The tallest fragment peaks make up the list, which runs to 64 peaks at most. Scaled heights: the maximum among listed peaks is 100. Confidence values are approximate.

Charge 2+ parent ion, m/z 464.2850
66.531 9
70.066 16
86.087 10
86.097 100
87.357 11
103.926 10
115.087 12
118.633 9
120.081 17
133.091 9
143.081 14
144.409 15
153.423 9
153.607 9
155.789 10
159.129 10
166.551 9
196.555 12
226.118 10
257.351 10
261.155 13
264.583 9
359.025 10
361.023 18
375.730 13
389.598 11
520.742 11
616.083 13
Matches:
1. AALQGLLNK - good, 90%
Molecular formula: C41H74N12O12; Calculated monoisotopic mass: 926.5549 Da; Mass error: +0.6 ppm; Bonds covered: 2 of 8; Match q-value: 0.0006; Protein: Trifunctional enzyme subunit beta, mitochondrial (HADHB, A0A671VLM2); Residues: 81-89; Protein's organism: Sparus aurata; Residues whose order the peaks leave open: L3-L7, N8-K9
Ion assignments:
  86.10 L/I immonium
  115.09 a2
  143.08 b2
  261.16 y2

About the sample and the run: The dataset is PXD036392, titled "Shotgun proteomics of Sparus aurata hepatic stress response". The sample was taken from Sparus aurata. The sample: material: liver; trial: net handling; time: 45 days. The digestion used trypsin. The experiment used Q Exactive as its mass spectrometer.